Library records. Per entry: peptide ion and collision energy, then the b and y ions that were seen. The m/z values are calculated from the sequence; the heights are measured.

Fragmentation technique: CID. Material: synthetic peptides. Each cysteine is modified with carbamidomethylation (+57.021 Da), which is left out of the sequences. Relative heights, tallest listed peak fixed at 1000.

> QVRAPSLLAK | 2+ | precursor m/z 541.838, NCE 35
[218.150:284] (y2)
[228.134:19] (b2)
[266.179:55] (y5++)
[320.182:17] (b6++)
[331.234:151] (y3)
[350.224:39] (y7++)
[376.724:121] (b7++)
[384.235:70] (b3)
[428.274:103] (y8++)
[433.266:308] (b8++)
[444.318:66] (y4)
[455.272:135] (b4)
[468.785:134] (b9++)
[477.808:112] (y9++)
[531.350:92] (y5)
[552.325:17] (b5)
[628.403:120] (y6)
[639.357:97] (b6)
[699.440:107] (y7)
[752.441:581] (b7)
[855.541:118] (y8)
[865.525:906] (b8)
[936.562:1000] (b9)
[954.609:153] (y9)

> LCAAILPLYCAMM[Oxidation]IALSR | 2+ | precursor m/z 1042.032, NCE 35
[345.159:24] (b3)
[375.235:16] (y3)
[416.196:63] (b4)
[446.272:63] (y4)
[529.280:145] (b5)
[559.356:25] (y5)
[616.285:13] (y10++)
[642.364:235] (b6)
[706.392:11] (y6)
[721.354:32] (y12++)
[739.417:22] (b7)
[777.896:47] (y13++)
[834.438:14] (y14++)
[837.432:17] (y7)
[852.501:38] (b8)
[869.956:9] (y15++)
[908.469:77] (y8)
[985.490:18] (y17++)
[1015.565:116] (b9)
[1068.500:81] (y9)
[1175.595:36] (b10)
[1231.563:82] (y10)
[1246.632:17] (b11)
[1344.647:15] (y11)
[1377.673:20] (b12)
[1441.700:1000] (y12)
[1524.708:24] (b13)
[1554.784:216] (y13)
[1637.792:48] (b14)
[1667.868:26] (y14)
[1708.829:23] (b15)
[1738.905:12] (y15)
[1809.942:3] (y16)
[1821.913:18] (b16)
[1908.945:5] (b17)

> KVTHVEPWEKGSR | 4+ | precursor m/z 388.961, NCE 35
[149.761:1] (y4+++)
[156.097:1] (b4+++)
[160.090:5] (y3++)
[165.113:1] (b3++)
[175.119:18] (y1)
[189.120:6] (b5+++)
[224.137:56] (y4++)
[228.171:6] (b2)
[232.134:1] (b6+++)
[233.642:26] (b4++)
[254.801:2] (y6+++)
[262.151:15] (y2)
[283.176:20] (b5++)
[287.152:39] (y7+++)
[288.659:10] (y5++)
[319.172:305] (y3)
[326.512:8] (b8+++)
[329.218:5] (b3)
[330.166:5] (y8+++)
[347.698:81] (b6++)
[363.189:215] (y9+++)
[369.526:13] (b9+++)
[381.698:25] (y6++)
[396.224:12] (b7++)
[408.876:244] (y10+++)
[412.224:6] (b10+++)
[430.225:744] (y7++)
[431.231:404] (b11+++)
[442.558:372] (y11+++)
[447.267:95] (y4)
[460.242:1] (b12+++)
[466.277:104] (b4)
[475.581:1000] (y12+++)
[489.264:31] (b8++)
[494.746:99] (y8++)
[544.280:218] (y9++)
[553.785:35] (b9++)
[565.346:5] (b5)
[576.310:44] (y5)
[612.810:57] (y10++)
[617.833:1] (b10++)
[646.343:1] (b11++)
[663.333:11] (y11++)
[689.859:1] (b12++)
[694.388:7] (b6)
[712.868:1] (y12++)
[762.389:8] (y6)
[791.441:1] (b7)
[859.442:13] (y7)
[977.520:1] (b8)
[988.485:1] (y8)

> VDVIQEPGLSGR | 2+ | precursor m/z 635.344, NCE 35
[215.103:41] (b2)
[232.140:37] (y2)
[293.669:5] (y6++)
[314.171:233] (b3)
[319.172:98] (y3)
[358.190:26] (y7++)
[422.220:29] (y8++)
[427.255:209] (b4)
[432.257:25] (y4)
[478.762:68] (y9++)
[489.278:86] (y5)
[528.296:171] (y10++)
[555.314:656] (b5)
[585.809:113] (y11++)
[586.331:1000] (y6)
[684.356:520] (b6)
[715.373:560] (y7)
[781.409:52] (b7)
[838.430:25] (b8)
[843.432:694] (y8)
[951.515:110] (b9)
[956.516:219] (y9)
[1038.547:37] (b10)
[1055.584:31] (y10)
[1095.568:26] (b11)
[1170.611:7] (y11)

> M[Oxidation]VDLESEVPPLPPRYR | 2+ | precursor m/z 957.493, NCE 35
[338.182:30] (y2)
[362.138:10] (b3)
[475.222:20] (b4)
[494.283:38] (y3)
[498.293:67] (y8++)
[547.827:72] (y9++)
[591.336:11] (y4)
[604.265:39] (b5)
[612.348:105] (y10++)
[655.864:304] (y11++)
[688.389:156] (y5)
[720.386:53] (y12++)
[776.928:1000] (y13++)
[788.906:51] (b14++)
[801.473:41] (y6)
[820.339:65] (b7)
[834.441:79] (y14++)
[870.437:43] (b15++)
[883.975:106] (y15++)
[898.526:49] (y7)
[919.408:110] (b8)
[995.578:203] (y8)
[1016.461:6] (b9)
[1094.647:58] (y9)
[1113.513:12] (b10)
[1223.690:16] (y10)
[1226.597:46] (b11)
[1310.722:33] (y11)
[1323.650:10] (b12)
[1420.703:7] (b13)
[1439.764:15] (y12)
[1552.848:7] (y13)
[1576.804:8] (b14)
[1667.875:15] (y14)
[1739.867:49] (b15)
[1766.944:16] (y15)

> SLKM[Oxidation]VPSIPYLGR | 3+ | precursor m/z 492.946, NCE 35
[173.116:13] (y3++)
[175.119:4] (y1)
[201.123:9] (b2)
[232.140:14] (y2)
[238.631:1] (b4++)
[288.165:2] (b5++)
[303.174:1000] (y5++)
[329.218:8] (b3)
[336.691:14] (b6++)
[345.224:61] (y3)
[359.716:39] (y6++)
[380.207:35] (b7++)
[403.232:4] (y7++)
[436.749:561] (b8++)
[451.758:54] (y8++)
[476.254:21] (b4)
[485.276:25] (b9++)
[508.288:57] (y4)
[566.807:9] (b10++)
[574.810:1] (y10++)
[575.322:46] (b5)
[605.341:850] (y5)
[623.349:24] (b11++)
[638.858:34] (y11++)
[651.860:3] (b12++)
[672.375:9] (b6)
[695.400:1] (y12++)
[718.425:9] (y6)
[759.407:45] (b7)
[805.457:8] (y7)
[872.491:323] (b8)
[902.509:2] (y8)

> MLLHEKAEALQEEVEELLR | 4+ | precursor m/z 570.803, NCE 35
[175.119:42] (y1)
[201.147:9] (y3++)
[245.132:3] (b2)
[248.141:1] (b4++)
[251.476:1] (b6+++)
[265.668:11] (y4++)
[275.155:1] (b7+++)
[288.203:130] (y2)
[330.190:66] (y5++)
[358.216:11] (b3)
[376.710:2] (b6++)
[379.543:96] (b10+++)
[379.724:96] (y6++)
[401.287:152] (y3)
[412.228:2] (b7++)
[422.229:39] (b11+++)
[444.245:13] (y7++)
[465.243:42] (b12+++)
[476.750:6] (b8++)
[495.275:5] (b4)
[508.767:451] (y8++)
[512.268:19] (b9++)
[530.330:246] (y4)
[541.280:203] (b14+++)
[552.965:30] (y14+++)
[572.796:1] (y9++)
[584.294:38] (b15+++)
[595.979:2] (y15+++)
[624.317:15] (b5)
[627.308:46] (b16+++)
[629.338:3] (y10++)
[632.840:133] (b11++)
[641.665:34] (y16+++)
[659.372:419] (y5)
[664.856:76] (y11++)
[665.003:76] (b17+++)
[679.360:7] (y17+++)
[697.361:175] (b12++)
[717.055:5] (y18+++)
[729.378:2] (y12++)
[758.441:120] (y6)
[761.882:1000] (b13++)
[811.416:402] (b14++)
[875.938:93] (b15++)
[887.483:12] (y7)
[893.465:1] (y15++)
[940.459:171] (b16++)
[952.492:3] (b8)
[997.001:42] (b17++)
[1016.526:7] (y8)
[1018.537:1] (y17++)
[1023.529:2] (b9)
[1136.613:1] (b10)
[1144.584:1] (y9)
[1264.672:1] (b11)

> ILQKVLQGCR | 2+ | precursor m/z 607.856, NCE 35
[175.119:86] (y1)
[227.175:222] (b2)
[291.702:22] (b5++)
[317.160:35] (y5++)
[335.150:60] (y2)
[348.244:128] (b6++)
[355.234:323] (b3)
[366.695:19] (y6++)
[392.171:430] (y3)
[412.274:121] (b7++)
[430.742:112] (y7++)
[483.329:210] (b4)
[494.771:538] (y8++)
[520.230:536] (y4)
[551.313:607] (y9++)
[582.397:426] (b5)
[633.314:968] (y5)
[695.481:276] (b6)
[732.382:1000] (y6)
[823.540:225] (b7)
[860.477:463] (y7)
[880.561:45] (b8)
[988.536:361] (y8)
[1040.592:124] (b9)
[1101.620:18] (y9)

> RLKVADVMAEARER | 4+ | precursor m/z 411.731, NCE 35
[154.092:1] (y3+++)
[166.457:2] (b4+++)
[175.119:59] (y1)
[177.771:1] (y4+++)
[190.136:3] (b5+++)
[228.478:10] (b6+++)
[230.635:2] (y3++)
[244.465:5] (y6+++)
[249.182:86] (b4++)
[261.501:2] (b7+++)
[266.154:1000] (y4++)
[284.700:60] (b5++)
[288.145:15] (y7+++)
[304.162:35] (y2)
[305.181:11] (b8+++)
[321.168:13] (y8+++)
[330.675:12] (y5++)
[342.214:121] (b6++)
[366.193:158] (y6++)
[371.874:6] (b10+++)
[383.189:34] (y10+++)
[398.287:176] (b3)
[416.212:7] (y11+++)
[431.714:479] (y7++)
[447.587:22] (b12+++)
[457.268:19] (b8++)
[458.910:8] (y12+++)
[460.263:7] (y3)
[481.248:705] (y8++)
[490.601:70] (b13+++)
[492.787:16] (b9++)
[496.605:23] (y13+++)
[497.356:85] (b4)
[531.300:24] (y4)
[538.761:457] (y9++)
[557.308:114] (b10++)
[568.393:35] (b5)
[574.280:289] (y10++)
[592.826:2] (b11++)
[623.814:31] (y11++)
[660.342:4] (y5)
[683.420:28] (b6)
[687.862:24] (y12++)
[731.379:4] (y6)
[735.398:1] (b13++)
[744.404:5] (y13++)
[782.488:8] (b7)
[862.420:1] (y7)
[913.529:6] (b8)
[961.488:1] (y8)
[984.566:4] (b9)

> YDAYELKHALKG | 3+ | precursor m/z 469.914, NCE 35
[159.113:6] (y3++)
[204.134:25] (y2)
[263.161:57] (y5++)
[279.098:275] (b2)
[317.218:19] (y3)
[327.208:16] (y6++)
[350.135:48] (b3)
[383.750:151] (y7++)
[388.255:48] (y4)
[442.213:27] (b7++)
[448.272:103] (y8++)
[510.743:12] (b8++)
[513.198:10] (b4)
[525.314:87] (y5)
[529.803:162] (y9++)
[546.261:18] (b9++)
[565.322:1000] (y10++)
[602.803:25] (b10++)
[622.835:500] (y11++)
[642.241:19] (b5)
[653.409:27] (y6)
[666.851:13] (b11++)
[755.325:11] (b6)
[766.493:29] (y7)
[883.420:5] (b7)
[895.536:12] (y8)
[1058.599:1] (y9)
[1091.516:1] (b9)
[1204.600:1] (b10)

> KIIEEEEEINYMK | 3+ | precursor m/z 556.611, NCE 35
[178.139:1] (b3++)
[221.112:2] (y3++)
[242.186:58] (b2)
[278.133:308] (y4++)
[278.153:308] (y2)
[307.181:28] (b5++)
[334.675:242] (y5++)
[355.270:389] (b3)
[371.703:139] (b6++)
[399.197:131] (y6++)
[436.224:489] (b7++)
[441.217:318] (y3)
[463.718:291] (y7++)
[484.313:308] (b4)
[500.745:1000] (b8++)
[528.239:208] (y8++)
[557.287:6] (b9++)
[592.761:83] (y9++)
[613.356:320] (b5)
[614.309:259] (b10++)
[657.282:203] (y10++)
[668.344:919] (y5)
[695.840:369] (b11++)
[713.824:45] (y11++)
[742.398:444] (b6)
[761.361:603] (b12++)
[770.366:36] (y12++)
[797.386:636] (y6)
[871.441:293] (b7)
[926.429:179] (y7)
[1000.483:473] (b8)
[1113.567:31] (b9)
[1227.610:2] (b10)
[1390.674:8] (b11)

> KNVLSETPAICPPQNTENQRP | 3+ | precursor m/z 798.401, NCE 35
[243.145:15] (b2)
[272.172:33] (y2)
[322.162:10] (y5++)
[336.190:12] (b6++)
[342.214:31] (b3)
[400.230:30] (y3)
[429.707:22] (y7++)
[435.240:11] (b8++)
[455.298:34] (b4)
[493.736:29] (y8++)
[514.273:65] (y4)
[527.301:42] (b10++)
[542.263:95] (y9++)
[542.330:95] (b5)
[590.789:1000] (y10++)
[607.316:93] (b11++)
[643.316:57] (y5)
[670.804:292] (y11++)
[671.372:236] (b6)
[704.369:99] (b13++)
[727.346:112] (y12++)
[744.363:161] (y6)
[762.865:693] (y13++)
[768.398:185] (b14++)
[772.420:224] (b7)
[811.391:123] (y14++)
[825.419:29] (b15++)
[858.406:50] (y7)
[861.915:57] (y15++)
[869.473:38] (b8)
[926.436:63] (y16++)
[940.465:118] (b17++)
[940.510:118] (b9)
[969.952:56] (y17++)
[986.465:31] (y8)
[997.486:44] (b18++)
[1026.494:87] (y18++)
[1053.594:197] (b10)
[1061.515:40] (b19++)
[1076.029:67] (y19++)
[1083.518:75] (y9)
[1133.050:61] (y20++)
[1139.566:105] (b20++)
[1180.571:185] (y10)
[1213.625:276] (b11)
[1310.677:6] (b12)
[1340.601:26] (y11)
[1453.685:2] (y12)
[1535.789:2] (b14)